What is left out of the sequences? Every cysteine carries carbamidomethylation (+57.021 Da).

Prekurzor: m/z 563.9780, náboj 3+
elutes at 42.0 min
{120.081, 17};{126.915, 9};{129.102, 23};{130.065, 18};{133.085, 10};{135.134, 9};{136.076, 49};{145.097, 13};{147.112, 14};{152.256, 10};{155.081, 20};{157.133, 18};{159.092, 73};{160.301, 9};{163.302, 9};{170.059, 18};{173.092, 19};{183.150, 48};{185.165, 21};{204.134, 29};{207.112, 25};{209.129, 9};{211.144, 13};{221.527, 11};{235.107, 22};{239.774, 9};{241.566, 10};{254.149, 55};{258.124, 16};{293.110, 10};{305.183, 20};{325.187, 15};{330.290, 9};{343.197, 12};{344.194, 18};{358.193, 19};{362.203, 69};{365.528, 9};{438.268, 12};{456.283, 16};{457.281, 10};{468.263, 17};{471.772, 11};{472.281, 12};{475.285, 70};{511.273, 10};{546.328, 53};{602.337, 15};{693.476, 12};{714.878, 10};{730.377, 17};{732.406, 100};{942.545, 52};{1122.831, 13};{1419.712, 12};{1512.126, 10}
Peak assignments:
147.112 y1 +K
204.134 y2 +G
305.183 y3 +T
362.203 y4 +G
475.285 y5 +I
546.328 y6 +A
732.406 y7 +W
942.545 y9 +PI
471.772 y9++
173.092 b2 +AT
456.283 b5 +VIA
129.102 y1-H2O
344.194 y4-H2O
457.281 y5-H2O
358.193 y7-NH3++
155.081 b2-H2O
254.149 b3-H2O
438.268 b5-H2O
730.377 b7-H2O
145.097 a2
183.150 int. PI-CO
207.112 int. AY-CO
211.144 int. PI
235.107 int. AY
258.124 int. WA
343.197 int. AIGT
468.263 int. PIWA
136.076 immonium Y
159.092 immonium W
Top candidate: ATVIAYEPIWAIGTGK
Confidence: 98%
PTMs: none
Calculated monoisotopic mass: 1688.9138 Da
Precursor error: -0.9 ppm
Share of listed intensity explained: 74%
Backbone bonds with an ion: 10 of 15
Measured neutral mass: 1688.912 Da
Stretches of unproven order: A1-T2, V3-A5, Y6-E7, P8-I9

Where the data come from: Enzyme: trypsin. Setup: Q Exactive HF, HCD.